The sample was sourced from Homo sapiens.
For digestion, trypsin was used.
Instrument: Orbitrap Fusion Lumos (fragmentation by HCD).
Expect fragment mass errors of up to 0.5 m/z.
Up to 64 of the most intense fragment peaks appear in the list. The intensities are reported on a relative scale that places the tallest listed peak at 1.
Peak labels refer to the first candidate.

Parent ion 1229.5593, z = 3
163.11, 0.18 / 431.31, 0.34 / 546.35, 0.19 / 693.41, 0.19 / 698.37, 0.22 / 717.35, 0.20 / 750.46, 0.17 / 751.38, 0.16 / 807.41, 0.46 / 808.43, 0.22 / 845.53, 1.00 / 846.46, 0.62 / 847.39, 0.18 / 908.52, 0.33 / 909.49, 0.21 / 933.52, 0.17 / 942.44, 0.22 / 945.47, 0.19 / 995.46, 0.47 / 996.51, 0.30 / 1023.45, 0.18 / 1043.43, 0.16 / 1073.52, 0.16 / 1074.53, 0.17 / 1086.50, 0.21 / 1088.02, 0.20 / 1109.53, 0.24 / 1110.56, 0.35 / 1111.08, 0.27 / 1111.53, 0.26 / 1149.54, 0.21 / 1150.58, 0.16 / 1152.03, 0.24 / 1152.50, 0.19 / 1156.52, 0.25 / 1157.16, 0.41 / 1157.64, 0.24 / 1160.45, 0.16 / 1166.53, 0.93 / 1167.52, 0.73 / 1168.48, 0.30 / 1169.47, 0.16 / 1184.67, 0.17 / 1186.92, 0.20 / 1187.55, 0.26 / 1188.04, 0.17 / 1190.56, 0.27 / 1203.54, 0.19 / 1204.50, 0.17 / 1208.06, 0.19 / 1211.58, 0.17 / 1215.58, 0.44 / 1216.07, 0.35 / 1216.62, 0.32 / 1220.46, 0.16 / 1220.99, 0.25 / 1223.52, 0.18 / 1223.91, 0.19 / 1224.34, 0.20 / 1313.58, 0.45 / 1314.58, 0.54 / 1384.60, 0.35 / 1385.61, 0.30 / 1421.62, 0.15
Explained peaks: 431.31 is y4, 546.35 is y5, 693.41 is y6, 698.37 is b8, 750.46 is y7, 807.41 is y8, 808.43 is y8 M+1, 845.53 is b9, 846.46 is b9 M+1, 908.52 is y9, 909.49 is y9 M+1, 942.44 is b10, 995.46 is y10, 996.51 is y10 M+1, 1023.45 is b21++, 1109.53 is y11, 1110.56 is y21-H2O++, 1149.54 is y12-NH3, 1150.58 is y12-NH3 M+1, 1166.53 is y12, 1167.52 is y12 M+1, 1186.92 is b24++, 1223.52 is prec-H2O+++, 1313.58 is y13, 1384.60 is y14, 1385.61 is y14 M+1, 1421.62 is y28++
Interpretation: KPGAGDTAFPGTGGFSATFDYQQAFGNSTGGFDGQAR with an M+1 precursor
Probability: 75%
Competing matches: KPGAGDTAFPGTGGFSATFDYQ(deam)QAFGNSTGGFDGQAR, 5%; none of these, 20%
Protein match: RNA-binding protein 14 (RBM14, Q96PK6) | Residues: 167-203 | Species: Homo sapiens